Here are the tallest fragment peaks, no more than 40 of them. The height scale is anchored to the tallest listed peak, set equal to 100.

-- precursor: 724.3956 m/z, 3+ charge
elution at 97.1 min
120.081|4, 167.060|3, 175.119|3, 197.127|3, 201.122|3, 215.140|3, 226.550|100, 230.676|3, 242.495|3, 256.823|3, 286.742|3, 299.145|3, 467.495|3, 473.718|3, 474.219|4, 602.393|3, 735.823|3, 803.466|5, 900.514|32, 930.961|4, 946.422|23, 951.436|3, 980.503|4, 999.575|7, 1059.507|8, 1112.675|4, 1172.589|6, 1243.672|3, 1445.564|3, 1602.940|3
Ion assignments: y1 (175.119), y7 (803.466), y8 (900.514), y9 (999.575), y10 (1112.675), b8 (946.422), b8(2+) (473.718), b9 (1059.507), b10 (1172.589), b8(2+) iso1 (474.219)
Possible identities: {"DRDAPYLDILVPSDTLVLR": "good, 90%"}
Mods: none
Calculated monoisotopic mass: 2170.1634 Da
Precursor error: +0.7 ppm
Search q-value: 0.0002
Protein match: Arrestin C-terminal-like domain-containing protein (FOMPIDRAFT_1021831, S8G2X7)
Precursor neutral mass: 2170.165 Da
Residues the ladder does not order: D1-D8, S13-L18

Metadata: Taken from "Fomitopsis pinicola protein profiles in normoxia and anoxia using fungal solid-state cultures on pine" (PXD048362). The origin of the sample is Fomitopsis pinicola. Peptides were produced with trypsin as the protease. Acquisition was done on Orbitrap Exploris 480.